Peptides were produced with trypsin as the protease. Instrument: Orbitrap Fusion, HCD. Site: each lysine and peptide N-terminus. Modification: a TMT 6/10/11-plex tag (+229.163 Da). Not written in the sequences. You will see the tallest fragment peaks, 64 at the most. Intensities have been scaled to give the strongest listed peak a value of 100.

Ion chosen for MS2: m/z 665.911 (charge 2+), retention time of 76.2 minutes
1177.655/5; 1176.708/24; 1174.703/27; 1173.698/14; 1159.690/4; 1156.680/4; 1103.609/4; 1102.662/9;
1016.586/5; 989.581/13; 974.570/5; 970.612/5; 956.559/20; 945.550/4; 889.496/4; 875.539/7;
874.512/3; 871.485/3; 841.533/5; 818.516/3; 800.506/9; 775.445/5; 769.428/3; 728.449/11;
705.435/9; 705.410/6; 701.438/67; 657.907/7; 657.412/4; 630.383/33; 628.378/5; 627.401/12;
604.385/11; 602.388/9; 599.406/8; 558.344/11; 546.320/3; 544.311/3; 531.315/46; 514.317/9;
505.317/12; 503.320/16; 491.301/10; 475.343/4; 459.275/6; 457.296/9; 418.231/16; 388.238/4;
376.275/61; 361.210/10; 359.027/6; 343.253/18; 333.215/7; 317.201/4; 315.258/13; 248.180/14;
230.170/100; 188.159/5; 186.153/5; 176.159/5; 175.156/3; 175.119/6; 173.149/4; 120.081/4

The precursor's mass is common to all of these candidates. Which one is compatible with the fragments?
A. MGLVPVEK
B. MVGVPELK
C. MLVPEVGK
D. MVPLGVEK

A
b and y ions that find a matching peak: 11 for A, 3 for B, 3 for C and 5 for D.

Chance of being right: 0.99
Interpreted peaks: 230.17 [tag ion] | 333.22 [a1+] | 361.21 [b1+] | 376.28 [y1+] | 418.23 [b2+] | 457.30 [y6++] | 503.32 [a3+] | 505.32 [y2+] | 531.32 [b3+] | 602.39 [a4+] | 604.39 [y3+] | 630.38 [b4+] | 701.44 [y4+] | 800.51 [y5+] | 970.61 [y7+]